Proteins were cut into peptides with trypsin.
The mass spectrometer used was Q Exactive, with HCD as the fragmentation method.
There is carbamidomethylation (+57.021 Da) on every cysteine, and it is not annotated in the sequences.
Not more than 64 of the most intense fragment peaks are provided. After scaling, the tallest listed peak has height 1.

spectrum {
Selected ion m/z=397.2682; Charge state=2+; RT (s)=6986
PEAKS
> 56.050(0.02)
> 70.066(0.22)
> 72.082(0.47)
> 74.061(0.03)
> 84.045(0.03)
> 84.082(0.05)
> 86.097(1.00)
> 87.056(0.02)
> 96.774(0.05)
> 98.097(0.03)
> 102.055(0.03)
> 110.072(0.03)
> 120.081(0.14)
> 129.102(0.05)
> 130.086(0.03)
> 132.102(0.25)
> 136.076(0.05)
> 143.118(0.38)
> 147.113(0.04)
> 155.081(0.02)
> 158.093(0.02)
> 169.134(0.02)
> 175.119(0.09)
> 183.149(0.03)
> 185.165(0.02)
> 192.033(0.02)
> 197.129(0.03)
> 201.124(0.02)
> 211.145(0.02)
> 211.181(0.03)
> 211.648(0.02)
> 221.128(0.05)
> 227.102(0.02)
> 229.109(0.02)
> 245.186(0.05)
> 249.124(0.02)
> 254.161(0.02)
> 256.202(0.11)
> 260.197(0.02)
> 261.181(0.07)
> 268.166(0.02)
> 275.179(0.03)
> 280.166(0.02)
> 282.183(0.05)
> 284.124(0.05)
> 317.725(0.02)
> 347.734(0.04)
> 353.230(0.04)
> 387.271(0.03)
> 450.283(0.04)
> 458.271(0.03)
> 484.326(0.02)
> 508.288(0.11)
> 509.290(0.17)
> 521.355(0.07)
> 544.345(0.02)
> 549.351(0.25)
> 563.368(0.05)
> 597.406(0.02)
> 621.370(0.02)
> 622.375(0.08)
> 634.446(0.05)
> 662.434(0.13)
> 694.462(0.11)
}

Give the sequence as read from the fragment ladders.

The neutral mass of the precursor (m/z 397.2682, 2+) is 792.522 Da.

y series | from C-terminus | start H2O + H+ (19.018):
y1 132.102: +113.084 = L/I
y2 245.186: +113.084 = L/I
y(n) 597.406: +352.220 = an open gap
y(n) 694.462: +97.056 = P
Delta mass, final y ion to intact peptide (MH+): 99.07 = V

b series, N-terminal end first, starting from the mass of a proton (1.007):
b2 197.129: +196.122 = possibly P + V (order not shown)
b3 353.230: +156.101 = R
b4 450.283: +97.053 = P
b5 549.351: +99.068 = V
b6 662.434: +113.083 = L/I
Gap between the last b ion and the whole peptide (MH+, less water): 113.08 = L/I

Matched to VPRPVLL, 792.522 Da calc. The mass differences alone cannot distinguish L from I.

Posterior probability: 0.95
Fragment assignments:
mz,ion
70.066,P immonium
72.082,V immonium
86.097,L/I immonium
132.102,y1
169.134,a2
197.129,b2
245.186,y2
254.161,int(PR)
275.179,b5 2+
347.734,y6 2+
353.230,b3
450.283,b4
521.355,a5
549.351,b5
563.368,int(PRPVL)
597.406,y5
662.434,b6
694.462,y6